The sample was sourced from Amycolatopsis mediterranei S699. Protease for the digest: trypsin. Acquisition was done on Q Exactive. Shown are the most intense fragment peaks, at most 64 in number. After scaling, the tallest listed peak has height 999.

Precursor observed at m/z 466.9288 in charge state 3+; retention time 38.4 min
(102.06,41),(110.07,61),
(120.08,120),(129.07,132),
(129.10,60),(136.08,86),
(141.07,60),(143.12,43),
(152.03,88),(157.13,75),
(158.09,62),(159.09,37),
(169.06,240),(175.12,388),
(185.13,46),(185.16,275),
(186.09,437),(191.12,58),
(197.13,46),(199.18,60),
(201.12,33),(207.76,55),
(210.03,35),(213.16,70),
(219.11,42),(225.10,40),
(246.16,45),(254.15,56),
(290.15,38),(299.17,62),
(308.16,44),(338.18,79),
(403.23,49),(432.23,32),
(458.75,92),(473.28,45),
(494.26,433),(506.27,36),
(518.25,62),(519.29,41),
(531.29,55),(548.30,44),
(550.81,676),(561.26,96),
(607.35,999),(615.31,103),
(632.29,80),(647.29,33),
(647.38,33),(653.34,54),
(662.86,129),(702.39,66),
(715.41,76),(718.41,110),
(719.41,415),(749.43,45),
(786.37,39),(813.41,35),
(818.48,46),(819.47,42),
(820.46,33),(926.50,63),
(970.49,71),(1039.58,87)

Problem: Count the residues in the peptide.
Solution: Number of residues: 12.

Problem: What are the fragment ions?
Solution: {"imm(E)": 102.06, "LA-CO internal": 157.13, "a2": 158.09, "b2-NH3": 169.06, "y1": 175.12, "LA internal": 185.13, "b2": 186.09, "y2": 290.15, "b3": 299.17, "y7^2": 458.75, "y8^2": 494.26, "y9^2": 550.81, "y10^2": 607.35, "y11-NH3^2": 662.86, "y6-NH3": 786.37, "y8-NH3": 970.49}

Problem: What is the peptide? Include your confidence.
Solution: GQLLALREEVDR
P(correct): 99%
Close rivals: none in contention
Probable second peptide in the scan: SHIPAFLAGEEAR, 3+, precursor 466.58. Ions: b2 225.10, y2 246.16, b3 338.18, b5 506.27, y5 561.26, b6 653.34